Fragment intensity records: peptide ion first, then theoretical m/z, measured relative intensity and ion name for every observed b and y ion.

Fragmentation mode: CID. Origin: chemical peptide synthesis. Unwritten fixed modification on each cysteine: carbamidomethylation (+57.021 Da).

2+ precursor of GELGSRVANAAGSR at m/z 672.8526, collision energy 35
262.151;46 y2
300.155;71 b3
319.172;181 y3
350.193;10 b7(2+)
357.177;35 b4
373.201;126 y8(2+)
385.711;29 b8(2+)
390.210;317 y4
444.209;104 b5
451.252;81 y9(2+)
461.247;345 y5
478.251;78 b10(2+)
494.768;86 y10(2+)
513.770;35 b11(2+)
523.279;173 y11(2+)
542.281;37 b12(2+)
575.290;479 y6
579.821;10000 y12(2+)
585.797;79 b13(2+)
600.310;532 b6
644.342;70 y13(2+)
646.327;1353 y7
699.378;151 b7
745.395;1364 y8
770.416;293 b8
884.458;635 b9
901.496;27 y9
955.496;420 b10
988.528;8 y10
1026.533;723 b11
1045.550;11 y11
1083.554;293 b12
1158.634;5 y12
1170.586;433 b13

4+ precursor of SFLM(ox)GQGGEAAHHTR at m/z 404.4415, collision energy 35
138.413;9 y3(3+)
175.119;94 y1
184.100;4 y4(3+)
207.116;1609 y3(2+)
231.458;62 y6(3+)
235.108;1138 b2
274.472;43 y7(3+)
275.646;138 y4(2+)
276.167;216 y2
293.479;315 y8(3+)
311.164;118 y5(2+)
312.486;1196 y9(3+)
346.683;970 y6(2+)
348.192;615 b3
355.172;348 y10(3+)
374.180;2063 y11(3+)
411.204;263 y7(2+)
413.226;95 y3
423.191;607 y12(3+)
439.715;1122 y8(2+)
447.200;80 b13(3+)
460.886;8643 y13(3+)
468.226;10000 y9(2+)
480.882;45 b14(3+)
495.227;1682 b4
509.909;435 y14(3+)
532.255;230 y10(2+)
550.284;91 y4
552.249;930 b5
560.766;457 y11(2+)
601.767;30 b12(2+)
621.322;52 y5
634.283;123 y12(2+)
670.296;16 b13(2+)
680.307;206 b6
692.359;8 y6
720.820;31 b14(2+)
737.329;39 b7
794.350;7 b8
821.401;4 y7
878.423;5 y8
1065.467;3 b11

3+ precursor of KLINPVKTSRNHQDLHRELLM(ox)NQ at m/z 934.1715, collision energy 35
261.119;33 y2
333.221;19 b6(2+)
355.270;555 b3
397.268;20 b7(2+)
408.155;356 y3
460.237;31 y7(2+)
469.313;468 b4
491.308;75 b9(2+)
521.239;292 y4
566.366;143 b5
569.359;333 b10(2+)
585.308;79 y9(2+)
626.380;436 b11(2+)
634.323;140 y5
665.434;479 b6
694.910;563 b12(2+)
758.939;1295 b13(2+)
763.365;191 y6
775.381;255 y12(2+)
793.529;993 b7
816.452;6440 b14(2+)
832.402;1729 y13(2+)
872.995;1499 b15(2+)
894.577;304 b8
910.453;652 y14(2+)
919.467;1323 y7
953.969;537 y15(2+)
981.609;104 b9
1004.492;825 y16(2+)
1019.574;1174 b17(2+)
1056.526;676 y8
1068.540;1156 y17(2+)
1084.096;1366 b18(2+)
1137.710;379 b10
1140.638;772 b19(2+)
1166.601;10000 y19(2+)
1169.609;4355 y9
1197.180;1899 b20(2+)
1223.622;6206 y20(2+)
1251.753;202 b11
1270.698;797 b21(2+)
1280.164;3647 y21(2+)
1284.636;571 y10
1336.706;788 y22(2+)
1388.812;156 b12
1412.695;193 y11
1516.871;37 b13
1549.754;84 y12
1631.898;205 b14
1663.797;74 y13
1744.982;10 b15

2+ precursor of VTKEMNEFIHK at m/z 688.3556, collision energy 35
201.123;564 b2
284.172;1393 y2
295.154;298 b5(2+)
329.218;602 b3
337.187;72 y5(2+)
352.176;94 b6(2+)
394.208;767 y6(2+)
397.256;871 y3
416.697;505 b7(2+)
458.261;2101 b4
459.729;494 y7(2+)
490.231;342 b8(2+)
524.250;1461 y8(2+)
544.324;1844 y4
588.298;10000 y9(2+)
615.303;3835 b10(2+)
638.821;4465 y10(2+)
673.367;1186 y5
703.344;271 b6
787.410;2191 y6
832.387;902 b7
918.450;4524 y7
979.455;681 b8
1047.493;5908 y8
1092.539;3110 b9
1175.588;1467 y9
1229.598;2151 b10
1276.635;63 y10

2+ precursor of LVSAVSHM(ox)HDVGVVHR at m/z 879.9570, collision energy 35
300.192;457 b3
312.178;741 y2
371.229;258 b4
411.246;1411 y3
459.749;194 y8(2+)
470.297;850 b5
510.315;767 y4
533.267;1606 y9(2+)
547.258;352 b10(2+)
557.329;750 b6
567.336;3303 y5
645.312;2808 y11(2+)
666.405;10000 y6
694.388;1727 b7
694.846;1727 y12(2+)
724.372;1638 b14(2+)
730.365;777 y13(2+)
773.881;4131 y14(2+)
781.432;1611 y7
792.901;377 b15(2+)
823.415;1880 y15(2+)
841.424;2101 b8
918.490;3889 y8
978.483;1842 b9
1065.526;1666 y9
1093.510;4207 b10
1192.578;1028 b11
1202.585;960 y10
1249.599;479 b12
1289.617;1119 y11
1348.668;757 b13
1447.736;550 b14
1584.795;1214 b15

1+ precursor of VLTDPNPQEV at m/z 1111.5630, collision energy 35
314.207;15 b3
375.187;66 y3
429.234;473 b4
472.240;4504 y4
526.287;168 b5
586.283;419 y5
640.330;4053 b6
683.336;10000 y6
737.383;369 b7
798.363;2323 y7
865.441;2214 b8
899.411;1664 y8
994.484;8477 b9
1012.495;331 y9

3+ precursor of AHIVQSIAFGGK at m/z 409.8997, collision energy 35
131.081;34 y3(2+)
147.113;258 y1
204.134;437 y2
204.616;437 y4(2+)
209.103;176 b2
211.132;256 b4(2+)
240.134;494 y5(2+)
261.156;1182 y3
275.161;1304 b5(2+)
296.676;779 y6(2+)
318.677;582 b6(2+)
322.187;200 b3
340.192;631 y7(2+)
375.219;3992 b7(2+)
404.222;7515 y8(2+)
408.224;388 y4
410.737;23 b8(2+)
421.256;335 b4
453.756;109 y9(2+)
479.261;10000 y5
484.272;572 b9(2+)
510.298;65 y10(2+)
512.782;124 b10(2+)
541.293;195 b11(2+)
549.314;499 b5
578.827;44 y11(2+)
592.345;709 y6
636.346;1378 b6
679.377;1140 y7
749.430;242 b7
820.468;78 b8

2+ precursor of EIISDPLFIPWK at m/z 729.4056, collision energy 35
243.134;753 b2
333.192;404 y2
356.218;427 b3
402.244;4 y6(2+)
430.245;10000 y3
443.250;279 b4
450.771;200 y7(2+)
543.329;3865 y4
551.800;130 y9(2+)
558.277;1256 b5
608.342;1526 y10(2+)
655.330;117 b6
664.884;101 y11(2+)
690.397;838 y5
768.414;246 b7
803.481;173 y6
900.534;5469 y7
915.482;1752 b8
1015.561;1497 y8
1028.566;5361 b9
1102.593;2954 y9
1125.619;80 b10
1215.677;1754 y10
1311.698;271 b11
1328.761;16 y11

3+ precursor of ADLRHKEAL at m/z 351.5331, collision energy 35
132.102;444 y1
187.071;1385 b2
203.139;109 y2
228.632;137 b4(2+)
297.161;433 b5(2+)
299.171;321 y5(2+)
300.155;36 b3
361.209;329 b6(2+)
377.222;963 y6(2+)
425.730;731 b7(2+)
433.764;10000 y7(2+)
456.257;91 b4
460.277;522 y4
461.249;3171 b8(2+)
491.277;6108 y8(2+)
597.336;110 y5
721.410;18 b6
753.437;5 y6

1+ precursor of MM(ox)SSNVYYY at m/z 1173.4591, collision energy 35
345.145;105 y2
366.115;183 b3
453.147;112 b4
508.208;234 y3
567.190;1041 b5
607.276;84 y4
666.259;5396 b6
721.319;239 y5
808.351;60 y6
829.322;7178 b7
895.383;685 y7
992.385;10000 b8
1042.419;190 y8